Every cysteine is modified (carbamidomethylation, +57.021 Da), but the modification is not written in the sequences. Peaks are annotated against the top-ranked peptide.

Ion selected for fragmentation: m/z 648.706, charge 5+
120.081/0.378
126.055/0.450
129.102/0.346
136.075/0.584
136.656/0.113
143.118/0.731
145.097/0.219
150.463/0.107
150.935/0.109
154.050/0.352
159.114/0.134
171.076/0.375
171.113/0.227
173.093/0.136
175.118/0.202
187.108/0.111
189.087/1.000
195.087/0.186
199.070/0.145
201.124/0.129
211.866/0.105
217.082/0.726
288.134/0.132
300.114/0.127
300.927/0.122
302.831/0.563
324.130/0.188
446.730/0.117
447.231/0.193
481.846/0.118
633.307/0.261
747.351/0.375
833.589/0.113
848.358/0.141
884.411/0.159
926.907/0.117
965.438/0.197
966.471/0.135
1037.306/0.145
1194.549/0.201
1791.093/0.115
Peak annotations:
| m/z | ion |
|---|---|
| 175.12 | y1 |
| 447.23 | y4 |
| 633.31 | y5 |
| 747.35 | y6 |
| 884.41 | y7 |
| 1194.55 | y9 |
| 217.08 | b2 |
| 848.36 | b8 |
| 965.44 | b25+++ |
| 199.07 | b2-H2O |
| 300.11 | b3-H2O |
| 189.09 | a2 |
| 143.12 | internal-LG-CO |
| 145.10 | internal-TA-CO |
| 159.11 | internal-SV-CO |
| 171.11 | internal-LG |
| 173.09 | internal-TA |
| 187.11 | internal-SV |
| 195.09 | internal-GH |
| 288.13 | internal-WT |
| 324.13 | internal-GHE |
| 120.08 | immonium F |
| 136.08 | immonium Y |
Top candidate: SETATDKDYLGIESVIGHEYFHNWTGNR
Match probability: 0.90
Close rivals: none in contention
Explained intensity: 65% | From protein: Aminopeptidase N (pepN, B4EVC1) | Residues: 280-307 | Taxon: Proteus mirabilis

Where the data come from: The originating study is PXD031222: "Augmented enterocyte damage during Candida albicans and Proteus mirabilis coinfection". Organisms in this study: Candida albicans and Proteus mirabilis HI4320. The study asks why coinfection of enterocytes with Candida albicans and Proteus mirabilis causes more host cell damage than either microbe alone. For proteomics, P. mirabilis was grown in plain cell culture medium (KBM) or in Candida-conditioned KBM (CCM) for 5 h. Bacterial pellets (proteome) and supernatants (secretome) were analysed to compare hemolysin HpmA abundance. Conditions of this sample: strain: HI4320; medium: KBM cell culture medium; treatment: none (unconditioned medium); time: 5 h. Protein digestion was performed with trypsin. Analysis was carried out on Q Exactive HF.